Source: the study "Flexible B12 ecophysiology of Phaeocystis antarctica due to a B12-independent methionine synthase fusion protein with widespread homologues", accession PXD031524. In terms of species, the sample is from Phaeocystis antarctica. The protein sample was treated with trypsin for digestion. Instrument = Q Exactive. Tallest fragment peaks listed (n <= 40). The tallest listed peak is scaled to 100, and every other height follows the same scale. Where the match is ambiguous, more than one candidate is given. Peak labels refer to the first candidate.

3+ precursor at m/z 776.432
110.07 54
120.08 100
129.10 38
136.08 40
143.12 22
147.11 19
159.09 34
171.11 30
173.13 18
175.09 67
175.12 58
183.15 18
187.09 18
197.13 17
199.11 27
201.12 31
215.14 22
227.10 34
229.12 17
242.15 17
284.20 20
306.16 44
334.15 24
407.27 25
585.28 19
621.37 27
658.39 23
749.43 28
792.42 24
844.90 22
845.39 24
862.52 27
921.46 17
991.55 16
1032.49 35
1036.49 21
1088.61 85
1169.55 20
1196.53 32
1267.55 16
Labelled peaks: 175.12 y1 +R, 621.37 y5, 749.43 y6 +Q, 862.52 y7 +I, 991.55 y8 +E, 1088.61 y9 +P, 284.20 int. VAL, 407.27 int. PPLV, 136.08 imm. Y
Proposed sequence: MAPPLVTLLSSEPEIQYVALR, 90%
Modifications: none
Molecular formula: C106H175N25O31S
Explained intensity: 27%
Cleavages seen: 6 of 20
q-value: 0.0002
Protein match: Clathrin/coatomer adaptor adaptin-like N-terminal domain-containing protein (PANT1444_LOCUS19258, A0A7S0NE38)
Protein positions: 318-338
Protein's organism: Phaeocystis antarctica
Observed mass: 2326.274 Da
Order not fixed by the main ion series: M1-E12, Y17-L20